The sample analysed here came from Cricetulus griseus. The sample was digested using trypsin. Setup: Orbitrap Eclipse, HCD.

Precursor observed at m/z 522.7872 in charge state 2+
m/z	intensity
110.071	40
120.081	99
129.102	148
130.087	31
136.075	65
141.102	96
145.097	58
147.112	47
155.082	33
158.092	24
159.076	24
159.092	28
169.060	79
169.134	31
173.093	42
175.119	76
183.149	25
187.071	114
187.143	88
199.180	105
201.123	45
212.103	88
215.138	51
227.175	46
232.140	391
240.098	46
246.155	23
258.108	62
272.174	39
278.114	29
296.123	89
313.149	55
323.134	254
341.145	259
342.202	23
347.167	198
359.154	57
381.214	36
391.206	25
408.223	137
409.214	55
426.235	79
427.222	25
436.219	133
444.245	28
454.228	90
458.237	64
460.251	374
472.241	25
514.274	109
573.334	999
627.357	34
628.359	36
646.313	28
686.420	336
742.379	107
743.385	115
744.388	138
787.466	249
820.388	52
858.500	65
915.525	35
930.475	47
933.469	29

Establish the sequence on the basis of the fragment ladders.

The 2+ precursor at m/z 522.7872 corresponds to a neutral mass of 1043.560 Da.

Here is the y series, read from the C-terminus and starting from water plus a proton (19.018):
y1 175.119: +156.101 = R
y2 232.140: +57.021 = G
y3 347.167: +115.027 = D
y4 460.251: +113.084 = L/I
y5 573.334: +113.083 = L/I
y6 686.420: +113.086 = L/I
y7 787.466: +101.046 = T
y8 858.500: +71.034 = A
y9 915.525: +57.025 = G
From the last y ion up to MH+: 129.04 = E

The b ions, taken from the N-terminus, build up from a proton (1.007):
b 187.071: +186.064 = a gap that could be W, or A + D, or E + G
b 258.108: +71.037 = A
b 359.154: +101.046 = T
b 472.241: +113.087 = L/I

Calculated mass 1043.561 Da; matched peptide EGATILLDGR. The steps do not tell L from I, so the letters chosen there are not shown by the ladders.

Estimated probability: 99%
Matched peaks: 145.097: internal-AT-CO, 155.082: internal-AT-H2O, 158.092: y1-NH3, 159.076: a2, 169.060: b2-H2O, 173.093: internal-AT, 175.119: y1, 187.071: b2, 187.143: internal-TI-CO, 199.180: internal-IL-CO, 215.138: internal-TI, 227.175: internal-IL, 232.140: y2, 240.098: b3-H2O, 258.108: b3, 341.145: b4-H2O, 342.202: internal-LLD, 347.167: y3, 359.154: b4, 444.245: a5, 454.228: b5-H2O, 460.251: y4, 472.241: b5, 514.274: prec-NH3^2+, 573.334: y5, 686.420: y6, 787.466: y7, 858.500: y8, 915.525: y9